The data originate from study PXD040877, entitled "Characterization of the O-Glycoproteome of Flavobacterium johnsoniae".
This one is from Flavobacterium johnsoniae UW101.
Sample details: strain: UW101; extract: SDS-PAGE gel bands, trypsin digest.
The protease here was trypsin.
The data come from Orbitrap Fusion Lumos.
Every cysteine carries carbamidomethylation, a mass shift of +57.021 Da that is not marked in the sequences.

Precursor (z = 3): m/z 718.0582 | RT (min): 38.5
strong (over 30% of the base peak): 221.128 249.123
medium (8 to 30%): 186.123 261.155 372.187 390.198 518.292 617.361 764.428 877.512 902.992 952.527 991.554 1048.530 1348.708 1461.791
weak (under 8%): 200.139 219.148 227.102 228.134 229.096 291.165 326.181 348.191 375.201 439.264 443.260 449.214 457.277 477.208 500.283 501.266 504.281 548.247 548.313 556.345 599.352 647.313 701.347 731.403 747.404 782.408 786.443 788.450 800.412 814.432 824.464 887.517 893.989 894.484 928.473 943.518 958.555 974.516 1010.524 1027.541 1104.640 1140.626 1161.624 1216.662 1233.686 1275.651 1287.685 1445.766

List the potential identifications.
TFVGTGKIDEINLFVKENK [confident, 99%]

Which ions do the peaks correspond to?
186.123: int(GK)
200.139: int(IN-CO)
221.128: a2+
228.134: int(IN)
249.123: b2+
261.155: y2+
348.191: b3+
372.187: y3-H2O+
375.201: int(NLF)
390.198: y3+
439.264: y7++
500.283: y4-H2O+
501.266: y4-NH3+
504.281: int(FVKE)
518.292: y4+
599.352: y5-H2O+
617.361: y5+
731.403: y12++
747.404: y6-NH3+
764.428: y6+
786.443: b8-H2O+
877.512: y7+
893.989: y16-H2O++
894.484: y16-NH3++
902.992: y16++
943.518: y17-H2O++
952.527: y17++
991.554: y8+
1048.530: b10+
1104.640: y9+
1161.624: b11+
1216.662: y10-NH3+
1233.686: y10+
1275.651: b12+
1348.708: y11+
1461.791: y12+

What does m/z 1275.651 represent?
Identity of m/z 1275.651: b12+ - the first 12 residues (TFVGTGKIDEIN), charge 1+.

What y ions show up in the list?
y2, y3, y4, y5, y6, y7, y8, y9, y10, y11, y12, y16 and y17.